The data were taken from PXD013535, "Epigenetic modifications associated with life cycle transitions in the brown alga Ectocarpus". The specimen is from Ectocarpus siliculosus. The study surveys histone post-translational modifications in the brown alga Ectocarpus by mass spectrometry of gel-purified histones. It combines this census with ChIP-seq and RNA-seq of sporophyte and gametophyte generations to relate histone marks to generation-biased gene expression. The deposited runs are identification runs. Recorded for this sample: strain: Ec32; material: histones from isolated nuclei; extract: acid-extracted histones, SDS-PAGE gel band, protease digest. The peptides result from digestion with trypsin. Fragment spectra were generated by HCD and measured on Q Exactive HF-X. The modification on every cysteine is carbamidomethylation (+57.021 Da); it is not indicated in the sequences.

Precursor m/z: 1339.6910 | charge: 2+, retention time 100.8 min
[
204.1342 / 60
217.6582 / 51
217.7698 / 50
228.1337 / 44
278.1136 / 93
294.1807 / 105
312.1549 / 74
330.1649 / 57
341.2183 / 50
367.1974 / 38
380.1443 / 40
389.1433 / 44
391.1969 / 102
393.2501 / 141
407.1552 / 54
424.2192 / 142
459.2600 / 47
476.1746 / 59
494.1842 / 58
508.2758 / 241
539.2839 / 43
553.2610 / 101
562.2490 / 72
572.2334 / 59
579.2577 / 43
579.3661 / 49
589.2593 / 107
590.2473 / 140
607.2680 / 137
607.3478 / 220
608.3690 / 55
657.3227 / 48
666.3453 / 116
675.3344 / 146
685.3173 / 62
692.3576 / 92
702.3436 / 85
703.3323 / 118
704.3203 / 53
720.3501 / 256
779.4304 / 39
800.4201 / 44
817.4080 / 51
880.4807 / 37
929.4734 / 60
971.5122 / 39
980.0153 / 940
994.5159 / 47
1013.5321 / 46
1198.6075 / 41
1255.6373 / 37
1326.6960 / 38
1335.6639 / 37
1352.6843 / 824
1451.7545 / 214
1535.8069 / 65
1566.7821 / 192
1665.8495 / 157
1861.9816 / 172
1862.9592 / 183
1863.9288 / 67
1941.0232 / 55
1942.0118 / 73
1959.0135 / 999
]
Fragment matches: y2 +GK (204.13) | y3 +Y (367.20) | y4 +G (424.22) | y5 +E (553.26) | y6 +L (666.35) | y7 +L (779.43) | y8 +T (880.48) | y9 +N (994.52) | y11 +GF (1198.61) | y12 +G (1255.64) | y13 +P (1352.68) | y14 +V (1451.75) | y15 +D (1566.78) | y16 +V (1665.85) | y18 +PV (1861.98) | y19 +P (1959.01) | y19^2+ (980.02) | b3 +LSE (330.16) | b5 +YN (607.27) | b6 +L (720.35) | b7 +P (817.41) | b9 +PV (1013.53) | b12 +VDV (1326.70) | y13-17 (1335.66) | y19-18 (1941.02) | y19-17 (1942.01) | b3-18 (312.15) | b5-18 (589.26) | b5-17 (590.25) | b6-18 (702.34) | b6-17 (703.33) | a6 (692.36) | int. NL (228.13) | int. YN (278.11) | int. PPV (294.18) | int. SEY (380.14) | int. EYN-18 (389.14) | int. YNL (391.20) | int. PPVV (393.25) | int. EYN (407.16) | int. SEYN (494.18) | int. PPVVD (508.28) | int. PPVVDV (607.35)
Interpretation: LSEYNLPPVVDVPGGFNTLLEGYGK (confident)
Modified residues: none; Molecular formula: C124H188N28O38; Monoisotopic mass: 2677.3639 Da; Mass error: +1.3 ppm; Matched intensity: 83%; Cleavages seen: 18 of 24; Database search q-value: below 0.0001; Protein's organism: Ectocarpus siliculosus; Neutral mass: 2677.367 Da; Order taken from the database: L1-E3, Y4-N5, P8-V9, G15-F16, G24-K25